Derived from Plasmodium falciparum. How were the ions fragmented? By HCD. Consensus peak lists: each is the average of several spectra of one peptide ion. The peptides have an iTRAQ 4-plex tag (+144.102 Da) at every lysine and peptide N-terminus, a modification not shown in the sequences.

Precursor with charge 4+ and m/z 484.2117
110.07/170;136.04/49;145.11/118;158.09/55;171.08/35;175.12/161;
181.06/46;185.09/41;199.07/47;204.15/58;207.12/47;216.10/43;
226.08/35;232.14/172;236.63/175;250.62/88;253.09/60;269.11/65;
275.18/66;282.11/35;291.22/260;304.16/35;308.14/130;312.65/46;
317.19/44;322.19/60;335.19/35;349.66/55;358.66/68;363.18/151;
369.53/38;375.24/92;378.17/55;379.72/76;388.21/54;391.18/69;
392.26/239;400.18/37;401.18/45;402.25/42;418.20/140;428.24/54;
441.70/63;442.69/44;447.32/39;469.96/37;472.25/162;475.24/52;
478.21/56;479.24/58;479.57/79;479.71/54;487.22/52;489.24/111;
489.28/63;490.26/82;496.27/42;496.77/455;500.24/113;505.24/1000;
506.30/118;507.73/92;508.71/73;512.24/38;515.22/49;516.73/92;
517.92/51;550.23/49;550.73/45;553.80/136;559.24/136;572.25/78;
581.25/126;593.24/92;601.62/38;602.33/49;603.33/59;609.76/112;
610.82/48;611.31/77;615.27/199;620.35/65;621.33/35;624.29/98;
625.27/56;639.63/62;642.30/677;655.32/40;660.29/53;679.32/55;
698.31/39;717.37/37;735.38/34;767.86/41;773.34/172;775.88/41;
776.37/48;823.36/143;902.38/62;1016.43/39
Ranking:
#1 SMHDTTTNEMHSNER	very high, 99%
Modified residues: only the fixed ones | Formula: C72[13C]3H120N25[15N]O30S2
Fragment assignments: y(1) (175.12), y(2) (304.16), y(3) (418.20), y(4) (505.24), y(5) (642.30), y(6) (773.34), y(7) (902.38), y(8) (1016.43), y(8)(2+) (508.71), y(9)(2+) (559.24), y(10)(2+) (609.76), y(11)(2+) (660.29), b(1) (232.14), b(2) (363.18), b(3) (500.24), b(3)(2+) (250.62), b(4) (615.27), b(4)(2+) (308.14), b(5)(2+) (358.66), b(8)(2+) (516.73), b(9)(2+) (581.25), y(1)-NH3 (158.09), y(3)-NH3 (401.18), y(4)-H2O (487.22), y(5)-H2O (624.29), y(5)-NH3 (625.27), y(5)-H2O(2+) (312.65), y(6)-H2O(2+) (378.17), y(7)-H2O(2+) (442.69), y(9)-H2O(2+) (550.23), y(9)-NH3(2+) (550.73), b(5)-H2O (698.31), b(5)-H2O(2+) (349.66), b(8)-H2O(2+) (507.73), b(9)-H2O(2+) (572.25), a(1) (204.15), a(2) (335.19), a(3) (472.25), precursor-H2O(4+) (479.71), internal TN (216.10), internal HD (253.09), internal MH (269.11), immonium H (110.07), cleaved tag (145.11)